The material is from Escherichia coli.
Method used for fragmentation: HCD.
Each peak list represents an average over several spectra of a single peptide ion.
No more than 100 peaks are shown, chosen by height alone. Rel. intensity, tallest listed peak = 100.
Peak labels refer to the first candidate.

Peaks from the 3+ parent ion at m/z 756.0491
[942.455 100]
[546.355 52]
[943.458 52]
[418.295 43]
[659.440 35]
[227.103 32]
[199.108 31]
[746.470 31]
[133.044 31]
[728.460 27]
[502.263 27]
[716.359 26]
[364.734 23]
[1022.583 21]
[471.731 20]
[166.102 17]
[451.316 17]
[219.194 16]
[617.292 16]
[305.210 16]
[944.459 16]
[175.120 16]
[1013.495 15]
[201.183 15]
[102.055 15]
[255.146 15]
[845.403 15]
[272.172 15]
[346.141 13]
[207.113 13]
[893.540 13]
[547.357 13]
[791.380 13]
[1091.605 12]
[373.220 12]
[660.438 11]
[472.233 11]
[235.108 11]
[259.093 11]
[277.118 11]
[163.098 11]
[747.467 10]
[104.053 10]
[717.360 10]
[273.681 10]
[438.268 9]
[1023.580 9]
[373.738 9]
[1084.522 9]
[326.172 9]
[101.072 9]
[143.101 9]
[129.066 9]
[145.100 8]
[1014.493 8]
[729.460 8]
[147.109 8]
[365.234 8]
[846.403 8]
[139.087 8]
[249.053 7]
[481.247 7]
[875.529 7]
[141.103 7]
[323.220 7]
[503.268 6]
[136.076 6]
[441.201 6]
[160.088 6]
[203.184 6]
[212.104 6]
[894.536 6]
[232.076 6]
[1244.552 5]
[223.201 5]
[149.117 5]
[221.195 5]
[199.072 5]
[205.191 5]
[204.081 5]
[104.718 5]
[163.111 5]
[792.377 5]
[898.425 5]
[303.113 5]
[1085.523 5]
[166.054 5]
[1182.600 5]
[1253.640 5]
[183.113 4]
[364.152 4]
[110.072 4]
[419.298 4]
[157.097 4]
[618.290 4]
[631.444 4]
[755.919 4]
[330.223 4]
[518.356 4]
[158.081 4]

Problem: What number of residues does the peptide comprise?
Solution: 17 residues long.

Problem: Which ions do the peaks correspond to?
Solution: 101.072 imm Q, 102.055 imm E, 133.044 imm C(cam), 175.120 y1, 199.108 TP internal, 204.081 C[Carbamidomethyl]A-CO internal, 207.113 SF-CO internal, 227.103 PE internal, 232.076 C[Carbamidomethyl]A internal, 235.108 SF internal, 255.146 y2-NH3, 272.172 y2, 277.118 FE internal, 303.113 C[Carbamidomethyl]AA internal, 305.210 tag ion, 326.172 PEV internal, 346.141 SFE-H2O internal, 364.152 SFE internal, 373.220 y3, 418.295 b1, 419.298 b1 13C, 441.201 PEVD internal, 471.731 y8^2, 472.233 y8^2 13C, 502.263 y4, 503.268 y4 13C, 518.356 a2, 546.355 b2, 547.357 b2 13C, 617.292 y5, 618.290 y5 13C, 631.444 a3, 659.440 b3, 660.438 b3 13C, 716.359 y6, 717.360 y6 13C, 728.460 b4-H2O, 729.460 b4-H2O 13C, 746.470 b4, 747.467 b4 13C, 845.403 y7, 846.403 y7 13C, 875.529 b5-H2O, 893.540 b5, 894.536 b5 13C, 942.455 y8, 943.458 y8 13C, 944.459 y8 13C2, 1013.495 y9, 1014.493 y9 13C, 1022.583 b6, 1023.580 b6 13C, 1084.522 y10, 1085.523 y10 13C, 1182.600 b7, 1244.552 y11, 1253.640 b8

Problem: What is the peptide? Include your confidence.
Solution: [iTRAQ8plex]-LQISFEC[Carbamidomethyl]AAPEVDETPR - confident

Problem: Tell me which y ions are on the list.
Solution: y1, y2, y3, y4, y5, y6, y7, y8, y9, y10 and y11.

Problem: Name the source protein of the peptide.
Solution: 7-methyl-GTP pyrophosphatase (yceF, P0A729), residues 20 to 36.